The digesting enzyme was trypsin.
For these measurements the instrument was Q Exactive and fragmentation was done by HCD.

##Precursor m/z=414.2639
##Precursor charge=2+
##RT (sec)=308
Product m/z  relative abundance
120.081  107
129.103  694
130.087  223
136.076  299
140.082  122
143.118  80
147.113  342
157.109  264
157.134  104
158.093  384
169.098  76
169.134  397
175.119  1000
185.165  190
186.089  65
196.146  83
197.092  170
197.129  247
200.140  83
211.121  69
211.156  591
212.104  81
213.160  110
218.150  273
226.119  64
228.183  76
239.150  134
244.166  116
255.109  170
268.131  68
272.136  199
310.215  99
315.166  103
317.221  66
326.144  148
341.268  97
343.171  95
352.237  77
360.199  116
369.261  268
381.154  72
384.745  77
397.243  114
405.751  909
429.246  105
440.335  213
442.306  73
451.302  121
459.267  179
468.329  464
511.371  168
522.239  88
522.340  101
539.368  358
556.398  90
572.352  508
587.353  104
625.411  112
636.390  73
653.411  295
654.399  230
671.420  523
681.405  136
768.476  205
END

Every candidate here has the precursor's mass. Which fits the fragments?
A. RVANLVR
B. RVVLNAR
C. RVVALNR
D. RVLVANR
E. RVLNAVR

RVLVANR, labeled D.

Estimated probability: 0.98
Fragment ions: y1-H2O+ at 157.109, y1-NH3+ at 158.093, y1+ at 175.119, VL-CO internal at 185.165, AN internal at 186.089, VL internal at 213.160, a2+ at 228.183, b2-NH3+ at 239.150, y2-NH3+ at 272.136, a3+ at 341.268, y3-NH3+ at 343.171, b3-NH3+ at 352.237, y3+ at 360.199, b3+ at 369.261, precursor-NH3++ at 405.751, a4+ at 440.335, b4-NH3+ at 451.302, y4+ at 459.267, b4+ at 468.329, a5+ at 511.371, b5-NH3+ at 522.340, b5+ at 539.368, y5+ at 572.352, a6+ at 625.411, b6+ at 653.411, y6-NH3+ at 654.399, y6+ at 671.420